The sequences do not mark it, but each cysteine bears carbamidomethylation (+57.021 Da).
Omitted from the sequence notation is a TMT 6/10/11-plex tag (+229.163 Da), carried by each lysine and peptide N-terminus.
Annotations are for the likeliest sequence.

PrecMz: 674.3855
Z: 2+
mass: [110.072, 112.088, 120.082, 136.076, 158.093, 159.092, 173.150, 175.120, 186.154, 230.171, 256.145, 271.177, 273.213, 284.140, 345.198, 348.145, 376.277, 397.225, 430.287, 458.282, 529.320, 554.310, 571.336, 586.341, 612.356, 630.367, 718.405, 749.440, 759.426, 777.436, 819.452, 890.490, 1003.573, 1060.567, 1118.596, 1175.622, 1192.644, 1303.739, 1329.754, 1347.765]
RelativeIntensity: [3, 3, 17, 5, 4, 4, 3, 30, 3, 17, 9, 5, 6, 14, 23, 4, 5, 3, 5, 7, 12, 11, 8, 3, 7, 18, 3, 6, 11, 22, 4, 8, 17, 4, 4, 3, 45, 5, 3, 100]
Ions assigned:
175.120	y1 +R
571.336	y4 +PWL
718.405	y5 +F
819.452	y6 +T
890.490	y7 +A
1003.573	y8 +I
345.198	b1 +D
458.282	b2 +I
529.320	b3 +A
630.367	b4 +T
777.436	b5 +F
1060.567	b7 +PW
158.093	y1-NH3
271.177	y2-NH3
554.310	y4-NH3
612.356	b4-H2O
759.426	b5-H2O
430.287	a2
749.440	a5
1347.765	precursor
256.145	internal PW-CO
284.140	internal PW
397.225	internal PWL
112.088	immonium R-NH3
120.082	immonium F
159.092	immonium W
230.171	tag ion
Proposed sequence: DIATFPWLR 0.99
Modifications: only the fixed ones
Elemental formula: C62[13C]4H99N14[15N]O15
Theoretical neutral mass: 1346.7550 Da
Error: +1.1 ppm
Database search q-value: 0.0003
Termini: one end was not made by the enzyme

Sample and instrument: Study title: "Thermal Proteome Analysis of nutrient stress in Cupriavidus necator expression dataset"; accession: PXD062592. organism=Cupriavidus necator H16. The sample: strain: H16; material: cells. The digesting enzyme was trypsin. Measured on Q Exactive. Processing: isotope clusters collapsed and converted to charge 1; other peaks left as measured.